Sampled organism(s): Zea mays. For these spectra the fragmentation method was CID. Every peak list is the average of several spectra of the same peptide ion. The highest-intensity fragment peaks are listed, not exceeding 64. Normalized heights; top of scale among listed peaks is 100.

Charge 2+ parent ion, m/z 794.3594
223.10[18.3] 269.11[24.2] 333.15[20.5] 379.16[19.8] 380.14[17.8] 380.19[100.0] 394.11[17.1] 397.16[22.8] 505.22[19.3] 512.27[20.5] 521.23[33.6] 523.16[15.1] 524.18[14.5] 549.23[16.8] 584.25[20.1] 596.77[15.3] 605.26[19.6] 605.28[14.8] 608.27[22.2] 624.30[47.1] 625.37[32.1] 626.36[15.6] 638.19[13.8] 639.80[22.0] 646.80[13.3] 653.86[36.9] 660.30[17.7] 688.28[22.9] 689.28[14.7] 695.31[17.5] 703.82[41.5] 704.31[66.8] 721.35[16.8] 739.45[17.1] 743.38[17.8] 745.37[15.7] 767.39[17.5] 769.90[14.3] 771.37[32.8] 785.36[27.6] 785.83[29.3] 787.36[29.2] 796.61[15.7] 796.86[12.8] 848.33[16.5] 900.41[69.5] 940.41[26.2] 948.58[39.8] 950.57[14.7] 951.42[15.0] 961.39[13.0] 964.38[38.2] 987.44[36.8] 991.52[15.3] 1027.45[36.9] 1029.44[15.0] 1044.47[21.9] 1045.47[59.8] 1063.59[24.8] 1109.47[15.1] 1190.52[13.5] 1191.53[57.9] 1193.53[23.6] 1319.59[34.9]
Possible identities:
  EHIPFFESGFQSY, 99%
Mods: none | Monoisotopic mass: 1586.7042 Da | Matched intensity: 50%
Peaks accounted for:
y2: 269.11
y3: 397.16
y6: 688.28
y8: 964.38
b3: 380.19
b5: 624.30
b6: 771.37
b7: 900.41
b8: 987.44
b9: 1044.47
b10: 1191.53
b11: 1319.59
b11^2: 660.30
b12^2: 703.82
y3-H2O: 379.16
y3-NH3: 380.14
b12-NH3^2: 695.31
a6: 743.38
precursor-NH3^2: 785.83
internal GFQ: 333.15
internal PFFE: 521.23
internal PFFES: 608.27
y6 13C: 689.28
b12^2 13C: 704.31